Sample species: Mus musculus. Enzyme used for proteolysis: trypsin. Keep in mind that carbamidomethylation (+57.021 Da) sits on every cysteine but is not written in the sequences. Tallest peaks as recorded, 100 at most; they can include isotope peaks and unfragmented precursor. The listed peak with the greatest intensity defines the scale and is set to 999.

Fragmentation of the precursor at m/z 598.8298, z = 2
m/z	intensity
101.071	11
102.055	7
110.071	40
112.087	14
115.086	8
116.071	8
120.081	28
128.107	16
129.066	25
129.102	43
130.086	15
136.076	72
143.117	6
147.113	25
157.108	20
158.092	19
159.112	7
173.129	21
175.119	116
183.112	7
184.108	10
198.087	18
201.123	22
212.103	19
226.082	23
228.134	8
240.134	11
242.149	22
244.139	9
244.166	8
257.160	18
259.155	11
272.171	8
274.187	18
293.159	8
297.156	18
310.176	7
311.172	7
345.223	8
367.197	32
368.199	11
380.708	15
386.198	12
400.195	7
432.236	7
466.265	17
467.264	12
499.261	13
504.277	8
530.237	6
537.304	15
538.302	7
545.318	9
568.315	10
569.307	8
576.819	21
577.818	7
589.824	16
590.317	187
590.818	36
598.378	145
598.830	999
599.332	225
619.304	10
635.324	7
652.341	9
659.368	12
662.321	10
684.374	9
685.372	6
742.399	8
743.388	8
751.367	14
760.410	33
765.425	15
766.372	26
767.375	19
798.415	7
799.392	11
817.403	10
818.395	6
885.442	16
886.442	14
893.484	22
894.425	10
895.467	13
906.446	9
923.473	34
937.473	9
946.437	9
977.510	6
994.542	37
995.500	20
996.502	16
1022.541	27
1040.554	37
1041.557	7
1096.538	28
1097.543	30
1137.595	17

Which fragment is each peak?
175.119 y1+ +R; 274.187 y2+ +V; 652.341 y5+ +NTY; 765.425 y6+ +I; 893.484 y7+ +Q; 1040.554 y8+ +F; 432.236 b3+ +RFQ; 545.318 b4+ +I; 659.368 b5+ +N; 760.410 b6+ +T; 380.708 b6++; 923.473 b7+ +Y; 1022.541 b8+ +V; 157.108 y1-H2O+; 158.092 y1-NH3+; 257.160 y2-NH3+; 742.399 b6-H2O+; 743.388 b6-NH3+; 906.446 b7-NH3+; 994.542 a8+; 589.824 p-H2O++; 590.317 p-NH3++; 598.830 p++; 228.134 internal IN; 242.149 internal QI; 101.071 Q immonium; 112.087 R-NH3 immonium; 120.081 F immonium; 136.076 Y immonium; 590.818 p-NH3++ isotope; 599.332 p++ isotope; 1041.557 y8+ isotope

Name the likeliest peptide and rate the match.
  RFQINTYVR, secure

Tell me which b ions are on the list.
b3, b4, b5, b6, b7 and b8.